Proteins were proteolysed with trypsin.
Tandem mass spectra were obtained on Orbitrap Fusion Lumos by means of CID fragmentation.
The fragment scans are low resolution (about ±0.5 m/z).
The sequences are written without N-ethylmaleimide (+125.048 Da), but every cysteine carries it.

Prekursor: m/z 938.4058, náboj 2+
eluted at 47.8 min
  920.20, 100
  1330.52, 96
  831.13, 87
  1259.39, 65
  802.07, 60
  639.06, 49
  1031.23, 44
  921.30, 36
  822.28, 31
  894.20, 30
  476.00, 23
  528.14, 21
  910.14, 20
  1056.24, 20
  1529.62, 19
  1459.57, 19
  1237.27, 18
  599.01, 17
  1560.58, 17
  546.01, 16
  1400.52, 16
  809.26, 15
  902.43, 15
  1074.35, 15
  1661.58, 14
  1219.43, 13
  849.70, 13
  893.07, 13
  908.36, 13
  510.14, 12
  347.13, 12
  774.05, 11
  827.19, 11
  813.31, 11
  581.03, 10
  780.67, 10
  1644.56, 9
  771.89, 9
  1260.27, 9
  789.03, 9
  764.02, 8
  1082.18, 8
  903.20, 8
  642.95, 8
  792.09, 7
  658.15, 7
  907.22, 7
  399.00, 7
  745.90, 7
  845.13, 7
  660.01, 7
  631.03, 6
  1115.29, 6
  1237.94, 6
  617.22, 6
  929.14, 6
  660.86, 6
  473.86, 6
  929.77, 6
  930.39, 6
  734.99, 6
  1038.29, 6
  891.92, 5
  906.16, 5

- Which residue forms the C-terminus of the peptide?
  It is arginine (R).

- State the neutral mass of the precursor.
  The calculation (m/z − 1.00728) × 2 returns 1874.797 Da.

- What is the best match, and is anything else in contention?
  TITTEACTQYYEDGR (prob. 0.99)

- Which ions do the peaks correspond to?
  1330.52,y10
831.13,y13²⁺
1259.39,y9
802.07,y6
639.06,y5
1031.23,y8
822.28,y13-H2O²⁺
476.00,y4
528.14,b5-H2O
1056.24,b9-H2O
1529.62,b12
1459.57,y11
1237.27,b10
599.01,b6-H2O
1560.58,y12
546.01,b5
1400.52,b11
1074.35,b9
1661.58,y13
1219.43,b10-H2O
347.13,y3
827.19,b7-H2O
780.67,y12²⁺
1644.56,b13
771.89,y12-H2O²⁺
1260.27,y9 M+1
399.00,b4-H2O
845.13,b7
617.22,b6